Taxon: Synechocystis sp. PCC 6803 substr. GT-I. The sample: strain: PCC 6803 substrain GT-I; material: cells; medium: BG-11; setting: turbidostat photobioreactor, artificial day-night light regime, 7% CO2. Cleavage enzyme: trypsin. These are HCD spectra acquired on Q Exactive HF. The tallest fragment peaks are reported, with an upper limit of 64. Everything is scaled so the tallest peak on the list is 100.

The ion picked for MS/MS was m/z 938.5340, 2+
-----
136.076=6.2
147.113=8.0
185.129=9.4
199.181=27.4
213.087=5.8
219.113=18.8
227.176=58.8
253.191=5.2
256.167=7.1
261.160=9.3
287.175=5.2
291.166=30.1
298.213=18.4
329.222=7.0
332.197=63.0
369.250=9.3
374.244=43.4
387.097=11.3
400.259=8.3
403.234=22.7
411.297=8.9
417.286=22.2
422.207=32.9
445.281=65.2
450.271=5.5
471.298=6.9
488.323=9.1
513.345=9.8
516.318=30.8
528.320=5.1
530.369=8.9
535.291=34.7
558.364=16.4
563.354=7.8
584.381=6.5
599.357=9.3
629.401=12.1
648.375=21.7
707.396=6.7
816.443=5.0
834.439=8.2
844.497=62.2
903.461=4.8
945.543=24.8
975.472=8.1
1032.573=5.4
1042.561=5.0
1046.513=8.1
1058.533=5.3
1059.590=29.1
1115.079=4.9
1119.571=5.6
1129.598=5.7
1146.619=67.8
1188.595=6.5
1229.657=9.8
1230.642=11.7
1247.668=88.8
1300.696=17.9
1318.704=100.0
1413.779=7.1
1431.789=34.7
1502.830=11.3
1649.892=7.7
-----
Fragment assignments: 147.113 y1 +K, 291.166 y3 +GS, 422.207 y4 +M, 535.291 y5 +L, 648.375 y6 +I, 844.497 y8 +PV, 945.543 y9 +T, 1059.590 y10 +N, 1146.619 y11 +S, 1247.668 y12 +T, 1318.704 y13 +A, 1431.789 y14 +L, 1502.830 y15 +A, 1649.892 y16 +F, 227.176 b2 +IL, 374.244 b3 +F, 445.281 b4 +A, 558.364 b5 +L, 629.401 b6 +A, 1032.573 b10, 1042.561 y10-NH3, 1129.598 y11-NH3, 1229.657 y12-H2O, 1230.642 y12-NH3, 1300.696 y13-H2O, 1413.779 y14-H2O, 707.396 y14-H2O(2+), 816.443 y16-H2O(2+), 199.181 a2, 417.286 a4, 530.369 a5, 185.129 internal AL, 219.113 internal FA, 256.167 internal ALA, 261.160 internal LF, 332.197 internal LFA, 403.234 internal FALA
Possible identities:
1. ILFALATSNTPVILMGSK, almost certain
PTMs: none | Monoisotopic mass: 1875.0540 Da | Cleavages seen: 14 of 17 | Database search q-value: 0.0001 | Protein: Slr0907 protein (slr0907, Q55374) | Location: 676-693 | Observed mass: 1875.053 Da | Order not fixed by the main ion series: P11-V12, G16-S17